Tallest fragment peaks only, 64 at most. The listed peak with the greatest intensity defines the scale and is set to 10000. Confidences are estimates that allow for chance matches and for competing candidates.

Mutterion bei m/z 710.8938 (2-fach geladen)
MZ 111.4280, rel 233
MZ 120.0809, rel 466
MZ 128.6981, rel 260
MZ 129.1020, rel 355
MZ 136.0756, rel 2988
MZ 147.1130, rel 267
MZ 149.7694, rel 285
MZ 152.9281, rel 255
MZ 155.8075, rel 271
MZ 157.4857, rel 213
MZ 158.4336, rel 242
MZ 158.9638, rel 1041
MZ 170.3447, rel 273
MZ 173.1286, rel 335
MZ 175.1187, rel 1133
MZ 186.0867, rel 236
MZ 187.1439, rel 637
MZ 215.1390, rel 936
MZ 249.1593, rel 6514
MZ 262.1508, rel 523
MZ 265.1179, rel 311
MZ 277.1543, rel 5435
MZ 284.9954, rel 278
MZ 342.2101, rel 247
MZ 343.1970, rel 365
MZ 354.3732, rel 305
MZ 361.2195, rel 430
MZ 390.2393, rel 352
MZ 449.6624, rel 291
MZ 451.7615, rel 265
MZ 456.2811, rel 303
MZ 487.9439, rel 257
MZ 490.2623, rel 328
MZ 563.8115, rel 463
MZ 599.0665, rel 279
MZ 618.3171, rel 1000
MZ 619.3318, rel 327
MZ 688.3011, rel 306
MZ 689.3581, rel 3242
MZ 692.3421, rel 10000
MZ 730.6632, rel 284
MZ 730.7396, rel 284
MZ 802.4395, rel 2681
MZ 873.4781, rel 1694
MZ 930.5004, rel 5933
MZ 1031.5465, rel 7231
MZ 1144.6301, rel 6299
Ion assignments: 136.0756 (immonium Y); 175.1187 (y1); 187.1439 (internal-LT-CO); 215.1390 (internal-LT); 249.1593 (a2); 262.1508 (y2); 277.1543 (b2); 343.1970 (internal-LTGA); 361.2195 (y3); 390.2393 (b3); 490.2623 (y4); 563.8115 (y11-H2O 2+); 618.3171 (y5); 689.3581 (y6); 802.4395 (y7); 873.4781 (y8); 930.5004 (y9); 1031.5465 (y10); 1144.6301 (y11)
Top candidate: YILTGALAQEVSR
Confidence: 0.99
Also possible: none in contention
Modified residues: none | Chemical formula: C63H105N17O20 | Monoisotopic mass: 1419.7722 Da | Share of listed intensity explained: 72% | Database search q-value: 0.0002 | From protein: Isopentenyl-diphosphate delta-isomerase (fni, A0A060HHI3) | Position in protein: 349-361 | Taxon: Nitrososphaera viennensis | Observed mass: 1419.773 Da | Residues the ladder does not order: Y1-I2

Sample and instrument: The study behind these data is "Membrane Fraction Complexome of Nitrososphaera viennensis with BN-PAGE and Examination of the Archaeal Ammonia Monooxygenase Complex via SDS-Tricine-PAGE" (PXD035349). Organism(s): Nitrososphaera viennensis EN76. Experimental condition: strain: EN76; material: membrane fraction; medium: freshwater medium with ammonium chloride and pyruvate; setting: continuous bioreactor culture; extract: n-dodecyl-beta-D-maltoside solubilised membrane proteins, gel bands. Proteins were digested with trypsin. MS/MS acquired on Q Exactive HF. The software merged each recognised isotope cluster into one peak at charge 1.